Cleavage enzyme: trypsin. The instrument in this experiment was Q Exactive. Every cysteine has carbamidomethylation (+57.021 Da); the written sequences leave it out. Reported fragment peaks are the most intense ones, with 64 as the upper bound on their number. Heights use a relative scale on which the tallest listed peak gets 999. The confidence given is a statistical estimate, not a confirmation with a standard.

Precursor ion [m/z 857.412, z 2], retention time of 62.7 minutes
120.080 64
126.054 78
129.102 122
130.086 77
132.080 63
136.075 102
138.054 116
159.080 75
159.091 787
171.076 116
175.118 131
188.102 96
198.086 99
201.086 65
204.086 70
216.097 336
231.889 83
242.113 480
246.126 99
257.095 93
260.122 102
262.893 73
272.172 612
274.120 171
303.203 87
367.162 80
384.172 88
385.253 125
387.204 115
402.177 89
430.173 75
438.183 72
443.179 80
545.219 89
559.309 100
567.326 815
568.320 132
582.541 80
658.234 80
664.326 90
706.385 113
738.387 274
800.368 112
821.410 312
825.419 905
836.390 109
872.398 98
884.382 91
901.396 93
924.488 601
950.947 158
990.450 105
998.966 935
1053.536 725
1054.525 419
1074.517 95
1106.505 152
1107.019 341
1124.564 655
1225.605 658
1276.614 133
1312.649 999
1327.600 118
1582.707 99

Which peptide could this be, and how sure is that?
NTWSTAEVSGNPPTPR
Probability correct: 99%

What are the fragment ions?
immonium W = 159.091, y(1) = 175.118, a(2) = 188.102, b(2)-H2O = 198.086, int AE = 201.086, b(2) = 216.097, int STA-H2O = 242.113, int STA = 260.122, y(2) = 272.172, int WS = 274.120, b(3)-H2O = 384.172, b(3) = 402.177, y(5) = 567.326, y(7) = 738.387, y(8) = 825.419, y(9) = 924.488, y(10) = 1053.536, y(11) = 1124.564, y(12) = 1225.605, y(13) = 1312.649

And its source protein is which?
Rab9 effector protein with kelch motifs (MEDL_62595, A0A8S3V9R6), residues 124 to 139.